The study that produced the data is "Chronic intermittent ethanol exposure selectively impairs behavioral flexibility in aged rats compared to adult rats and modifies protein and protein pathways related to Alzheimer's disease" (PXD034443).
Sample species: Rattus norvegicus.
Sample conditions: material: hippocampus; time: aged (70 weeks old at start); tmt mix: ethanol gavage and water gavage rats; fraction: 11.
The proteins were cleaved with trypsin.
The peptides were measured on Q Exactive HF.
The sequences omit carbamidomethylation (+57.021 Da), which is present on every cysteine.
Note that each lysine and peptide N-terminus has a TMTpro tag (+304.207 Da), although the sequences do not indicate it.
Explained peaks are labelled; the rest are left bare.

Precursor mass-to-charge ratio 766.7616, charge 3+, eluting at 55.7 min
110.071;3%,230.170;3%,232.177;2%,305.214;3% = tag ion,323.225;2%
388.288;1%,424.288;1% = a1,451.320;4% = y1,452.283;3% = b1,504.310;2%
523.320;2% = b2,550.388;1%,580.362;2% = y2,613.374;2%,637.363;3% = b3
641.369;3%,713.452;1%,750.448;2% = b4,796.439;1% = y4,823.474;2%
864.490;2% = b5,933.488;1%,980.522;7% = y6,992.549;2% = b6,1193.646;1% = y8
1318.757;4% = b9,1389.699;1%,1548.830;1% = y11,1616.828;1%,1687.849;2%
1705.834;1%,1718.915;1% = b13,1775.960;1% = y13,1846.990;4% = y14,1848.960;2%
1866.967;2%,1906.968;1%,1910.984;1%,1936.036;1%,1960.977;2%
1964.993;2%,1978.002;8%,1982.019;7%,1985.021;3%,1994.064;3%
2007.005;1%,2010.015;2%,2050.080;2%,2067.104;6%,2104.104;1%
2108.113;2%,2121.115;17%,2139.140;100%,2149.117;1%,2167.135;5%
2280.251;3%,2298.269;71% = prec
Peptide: FANLNQLGRPSSEEK
Assignment confidence: 90%
Elemental formula: C88[13C]14H166N24[15N]4O31; Theoretical neutral mass: 2297.2625 Da; Precursor mass error: +0.2 ppm; Intensity explained: 37%; Cleavages seen: 11 of 14; Measured neutral mass: 2297.263 Da; Peptide ends: one end was not made by the enzyme; Order not shown by the fragments: G8-R9, P10-S11, S12-E13